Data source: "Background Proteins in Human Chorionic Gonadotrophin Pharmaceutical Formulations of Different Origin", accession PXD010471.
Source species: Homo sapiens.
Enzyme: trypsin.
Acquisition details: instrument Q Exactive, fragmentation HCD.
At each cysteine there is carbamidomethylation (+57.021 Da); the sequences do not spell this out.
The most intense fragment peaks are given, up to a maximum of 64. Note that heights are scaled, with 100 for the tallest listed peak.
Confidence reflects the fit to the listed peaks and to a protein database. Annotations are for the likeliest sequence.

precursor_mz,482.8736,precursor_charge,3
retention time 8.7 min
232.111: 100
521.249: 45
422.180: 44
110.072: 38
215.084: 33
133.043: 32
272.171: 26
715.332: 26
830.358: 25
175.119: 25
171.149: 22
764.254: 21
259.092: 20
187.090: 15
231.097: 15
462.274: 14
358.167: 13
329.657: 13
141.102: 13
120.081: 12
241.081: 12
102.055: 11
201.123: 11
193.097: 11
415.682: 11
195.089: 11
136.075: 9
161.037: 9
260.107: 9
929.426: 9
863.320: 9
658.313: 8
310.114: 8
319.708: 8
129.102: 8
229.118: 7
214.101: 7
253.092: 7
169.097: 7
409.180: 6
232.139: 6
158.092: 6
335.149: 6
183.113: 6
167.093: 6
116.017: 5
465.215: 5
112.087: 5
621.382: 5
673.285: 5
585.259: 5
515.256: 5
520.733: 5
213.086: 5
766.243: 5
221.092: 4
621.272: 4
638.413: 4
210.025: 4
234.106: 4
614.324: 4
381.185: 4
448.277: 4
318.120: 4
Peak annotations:
  102.055 immonium E
  110.072 immonium H
  112.087 immonium R-NH3
  133.043 a1
  158.092 y1-NH3
  167.093 GH-CO internal
  175.119 y1
  195.089 GH internal
  201.123 VE-CO internal
  229.118 VE internal
  231.097 EE-CO internal
  232.111 a2
  241.081 EE-H2O internal
  259.092 EE internal
  260.107 b2
  310.114 DGH internal
  318.120 y2-NH3
  329.657 y5 2+
  335.149 y2
  358.167 y6 2+
  381.185 GHVS internal
  409.180 VDGH internal
  415.682 y7 2+
  422.180 y3
  465.215 y8 2+
  520.733 y9-H2O 2+
  521.249 y4
  585.259 y10-H2O 2+
  658.313 y5
  715.332 y6
  830.358 y7
  929.426 y8
Peptide candidates: {"CVEEVDGHVSCR": "99%"}
Mods: only the fixed ones
Theoretical neutral mass: 1445.6027 Da
Error: -2.6 ppm
Share of listed intensity explained: 64%
Cleavages seen: 9 of 11
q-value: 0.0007
From protein: Endosialin (CD248, Q9HCU0)
Residues: 246-257
Species: Homo sapiens
Observed mass: 1445.599 Da
Cleavage: one end was not made by the enzyme
Residues the ladder does not order: C1-V2